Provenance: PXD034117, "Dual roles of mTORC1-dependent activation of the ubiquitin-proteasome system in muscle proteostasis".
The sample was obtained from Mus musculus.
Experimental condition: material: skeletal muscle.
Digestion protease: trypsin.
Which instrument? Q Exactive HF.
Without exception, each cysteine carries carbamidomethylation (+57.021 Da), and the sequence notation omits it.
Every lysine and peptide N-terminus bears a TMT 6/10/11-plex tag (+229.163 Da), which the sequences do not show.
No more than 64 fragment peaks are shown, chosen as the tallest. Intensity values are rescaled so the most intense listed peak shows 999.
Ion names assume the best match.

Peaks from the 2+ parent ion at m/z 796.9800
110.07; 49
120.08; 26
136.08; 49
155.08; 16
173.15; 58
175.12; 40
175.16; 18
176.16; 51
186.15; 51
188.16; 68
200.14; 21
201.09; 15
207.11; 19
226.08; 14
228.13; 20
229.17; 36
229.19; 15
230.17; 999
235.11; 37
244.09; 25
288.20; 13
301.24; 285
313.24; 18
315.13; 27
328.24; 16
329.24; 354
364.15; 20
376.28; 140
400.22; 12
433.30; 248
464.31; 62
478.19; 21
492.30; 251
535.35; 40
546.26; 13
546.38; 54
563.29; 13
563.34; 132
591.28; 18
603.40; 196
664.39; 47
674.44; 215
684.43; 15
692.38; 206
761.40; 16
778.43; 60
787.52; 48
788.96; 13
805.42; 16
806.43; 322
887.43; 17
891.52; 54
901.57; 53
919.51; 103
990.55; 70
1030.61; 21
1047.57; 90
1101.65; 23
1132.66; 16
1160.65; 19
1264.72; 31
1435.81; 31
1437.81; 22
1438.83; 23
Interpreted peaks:
ion	m/z
y1+ +K	376.28
y2+ +G	433.30
y3+ +I	546.38
y4+ +G	603.40
y5+ +A	674.44
y6+ +I	787.52
y7+ +N	901.57
y8+ +E	1030.61
y9+ +A	1101.65
y10+ +Y	1264.72
b1+ +V	329.24
b2+ +Y	492.30
b3+ +A	563.34
b4+ +E	692.38
b5+ +N	806.43
b6+ +I	919.51
b7+ +A	990.55
b8+ +G	1047.57
b9+ +I	1160.65
a1+	301.24
a2+	464.31
a3+	535.35
a4+	664.39
a5+	778.43
a6+	891.52
a9+	1132.66
internal NI-CO	200.14
internal AE	201.09
internal YA-CO	207.11
internal EN-H2O	226.08
internal NI	228.13
internal YA	235.11
internal EN	244.09
internal AEN	315.13
internal YAE	364.15
internal YAEN	478.19
immonium Y	136.08
cleaved tag	230.17
Candidate: VYAENIAGIGK (99%)
Molecular formula: C67[13C]8H123N15[15N]2O20
Precursor error: +7.2 ppm
Intensity explained: 87%
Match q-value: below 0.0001
Taxon: Mus musculus
Observed mass: 1591.945 Da
Residues the ladder does not order: none